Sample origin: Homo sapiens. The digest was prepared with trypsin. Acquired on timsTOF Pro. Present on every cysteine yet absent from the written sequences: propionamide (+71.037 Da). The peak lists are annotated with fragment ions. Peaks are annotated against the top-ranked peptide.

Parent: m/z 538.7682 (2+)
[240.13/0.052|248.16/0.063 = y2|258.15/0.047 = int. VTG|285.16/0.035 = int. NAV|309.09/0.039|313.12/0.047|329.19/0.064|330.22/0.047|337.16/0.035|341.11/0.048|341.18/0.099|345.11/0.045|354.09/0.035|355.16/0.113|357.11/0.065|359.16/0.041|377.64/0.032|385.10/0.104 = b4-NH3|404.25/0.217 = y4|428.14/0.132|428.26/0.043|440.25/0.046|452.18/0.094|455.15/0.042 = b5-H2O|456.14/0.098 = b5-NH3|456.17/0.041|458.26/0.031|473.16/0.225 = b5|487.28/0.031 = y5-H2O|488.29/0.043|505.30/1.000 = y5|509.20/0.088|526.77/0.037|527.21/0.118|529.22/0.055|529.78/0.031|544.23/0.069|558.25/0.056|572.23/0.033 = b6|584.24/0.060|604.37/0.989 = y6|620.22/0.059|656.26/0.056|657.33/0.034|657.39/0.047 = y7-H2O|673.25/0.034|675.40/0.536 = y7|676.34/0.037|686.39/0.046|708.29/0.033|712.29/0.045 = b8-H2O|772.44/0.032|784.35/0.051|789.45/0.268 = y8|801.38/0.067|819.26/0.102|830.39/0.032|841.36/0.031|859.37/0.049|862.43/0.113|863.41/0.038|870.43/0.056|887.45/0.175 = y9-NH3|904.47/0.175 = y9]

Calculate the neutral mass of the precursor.
1075.522 Da = 2 × (m/z − 1.00728).

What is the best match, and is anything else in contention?
GDDNAVTGVTK (prob. 0.99)

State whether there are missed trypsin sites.
It has none.

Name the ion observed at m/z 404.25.
The ion observed at m/z 404.25 is y4. It represents the last 4 residues (GVTK), charge 1+.

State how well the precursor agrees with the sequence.
theoretical_mz=538.7646; error=+6.8 ppm.